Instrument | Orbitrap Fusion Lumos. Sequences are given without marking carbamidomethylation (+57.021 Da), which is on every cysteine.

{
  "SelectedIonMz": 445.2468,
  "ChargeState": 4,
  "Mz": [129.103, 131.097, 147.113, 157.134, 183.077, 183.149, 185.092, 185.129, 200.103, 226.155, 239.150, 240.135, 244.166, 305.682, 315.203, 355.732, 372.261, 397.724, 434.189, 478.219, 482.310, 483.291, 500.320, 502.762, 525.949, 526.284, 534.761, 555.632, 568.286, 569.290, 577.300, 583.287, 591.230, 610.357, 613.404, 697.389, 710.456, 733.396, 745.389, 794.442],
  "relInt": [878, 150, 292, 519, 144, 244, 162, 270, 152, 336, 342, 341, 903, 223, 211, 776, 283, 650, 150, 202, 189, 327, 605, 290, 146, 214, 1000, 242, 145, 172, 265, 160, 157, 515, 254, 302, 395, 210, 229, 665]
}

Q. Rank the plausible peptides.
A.
* LAQKVHEM(+15.99)DPLQKPK (99%)

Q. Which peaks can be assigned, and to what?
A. 147.113 [y1+], 244.166 [y2+], 372.261 [y3+], 500.320 [y4+], 613.404 [y5+], 710.456 [y6+], 355.732 [y6++], 733.396 [y12++], 555.632 [y14+++], 185.129 [b2+], 534.761 [b9++], 583.287 [b10++], 129.103 [y1-H2O+], 226.155 [y2-H2O+], 482.310 [y4-H2O+], 483.291 [y4-NH3+], 157.134 [a2+], 200.103 [int. AQ]

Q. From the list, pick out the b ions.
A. b2, b9 and b10.

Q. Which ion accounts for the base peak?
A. m/z 534.761 = b9++; the first 9 residues (LAQKVHEMD), charge 2+.

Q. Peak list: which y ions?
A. y1, y2, y3, y4, y5, y6, y12 and y14.

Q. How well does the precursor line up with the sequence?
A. Theoretical m/z = 445.2462, thus error = +1.4 ppm.